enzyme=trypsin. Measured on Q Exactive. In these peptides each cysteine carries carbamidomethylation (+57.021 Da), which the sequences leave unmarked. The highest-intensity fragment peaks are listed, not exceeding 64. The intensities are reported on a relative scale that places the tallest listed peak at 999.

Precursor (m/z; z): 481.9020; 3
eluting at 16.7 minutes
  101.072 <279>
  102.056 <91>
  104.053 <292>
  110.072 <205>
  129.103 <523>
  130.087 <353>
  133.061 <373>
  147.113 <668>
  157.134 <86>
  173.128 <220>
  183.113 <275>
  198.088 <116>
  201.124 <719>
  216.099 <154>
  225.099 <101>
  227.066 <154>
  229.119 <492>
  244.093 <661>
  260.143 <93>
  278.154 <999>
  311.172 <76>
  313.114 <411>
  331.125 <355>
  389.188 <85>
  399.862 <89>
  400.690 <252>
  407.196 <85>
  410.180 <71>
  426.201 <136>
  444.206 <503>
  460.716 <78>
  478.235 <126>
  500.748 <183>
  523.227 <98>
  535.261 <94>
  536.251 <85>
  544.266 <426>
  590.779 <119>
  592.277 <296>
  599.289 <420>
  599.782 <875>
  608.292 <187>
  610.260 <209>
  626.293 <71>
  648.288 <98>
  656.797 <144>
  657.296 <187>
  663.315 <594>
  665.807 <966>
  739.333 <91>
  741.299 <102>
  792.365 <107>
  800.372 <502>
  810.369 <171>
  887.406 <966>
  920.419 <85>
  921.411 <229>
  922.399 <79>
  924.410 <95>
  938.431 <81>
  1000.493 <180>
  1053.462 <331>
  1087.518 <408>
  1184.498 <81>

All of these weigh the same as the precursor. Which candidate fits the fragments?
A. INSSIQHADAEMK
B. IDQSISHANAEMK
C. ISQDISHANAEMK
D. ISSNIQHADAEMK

B.

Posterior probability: 99%
Fragment ions: y2 at 278.154, y12++ at 665.807, y8 at 887.406, y11-NH3++ at 599.782, a2 at 201.124, y1 at 147.113, internal-DQ at 244.093, y6 at 663.315, y1-H2O at 129.103, b4 at 444.206, y7 at 800.372, b2 at 229.119, y10++ at 544.266, y11-H2O++ at 599.289, internal-DQS-H2O at 313.114, y10 at 1087.518, internal-DQS at 331.125, y1-NH3 at 130.087, y5 at 592.277, immonium M at 104.053, immonium Q at 101.072, y7++ at 400.690, immonium H at 110.072, y12-NH3++ at 657.296, y11++ at 608.292, y9++ at 500.748, y9 at 1000.493, internal-QS at 216.099, y12-H2O++ at 656.797, b4-H2O at 426.201, y4 at 478.235, internal-QS-H2O at 198.088, internal-SH at 225.099, y10-H2O++ at 535.261, y2-H2O at 260.143, immonium E at 102.056, y3 at 407.196, y3-H2O at 389.188, internal-SHAN at 410.180